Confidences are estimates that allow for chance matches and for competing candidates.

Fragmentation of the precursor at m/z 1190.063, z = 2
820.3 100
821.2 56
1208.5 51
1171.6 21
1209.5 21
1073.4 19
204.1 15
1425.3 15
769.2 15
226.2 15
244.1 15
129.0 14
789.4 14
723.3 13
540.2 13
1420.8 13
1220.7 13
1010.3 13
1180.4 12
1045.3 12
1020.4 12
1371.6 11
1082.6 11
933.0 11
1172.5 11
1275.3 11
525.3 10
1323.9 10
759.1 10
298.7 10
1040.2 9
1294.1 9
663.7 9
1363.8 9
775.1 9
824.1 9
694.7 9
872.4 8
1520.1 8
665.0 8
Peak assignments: 723.3 is y7; 820.3 is y8; 1020.4 is y10; 1208.5 is y12; 1420.8 is y14; 872.4 is b8; 1171.6 is b11; 129.0 is y1-H2O; 821.2 is y8 isotope; 1172.5 is b11 isotope; 1209.5 is y12 isotope
Candidate: LSDSPEQDSLVSTAEPPSFSASK [highly likely]
Modifications: none; Elemental formula: C101H159N25O41; Theoretical neutral mass: 2378.1125 Da; Matched intensity: 49%; Cleavages seen: 6 of 22; Protein: U5 small nuclear ribonucleoprotein TSSC4 (XELAEV_18024349mg, A0A974HKU2); Residues: 115-137; Species: Xenopus laevis; Residues whose order the peaks leave open: L1-D8, L10-V11, S12-T13, A14-E15, P17-K23

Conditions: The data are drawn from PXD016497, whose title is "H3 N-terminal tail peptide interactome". Organism of origin: Xenopus laevis. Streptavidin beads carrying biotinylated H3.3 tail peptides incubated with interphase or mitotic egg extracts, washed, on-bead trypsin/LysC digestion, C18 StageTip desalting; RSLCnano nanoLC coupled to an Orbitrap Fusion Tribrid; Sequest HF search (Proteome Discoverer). Sample conditions: material: egg extract; extract: biotinylated H3.3 N-terminal tail peptide pull-down, streptavidin beads. Protein cleavage by trypsin. MS2 fragmentation method: HCD. MS2 resolution: low (0.5 m/z tolerance).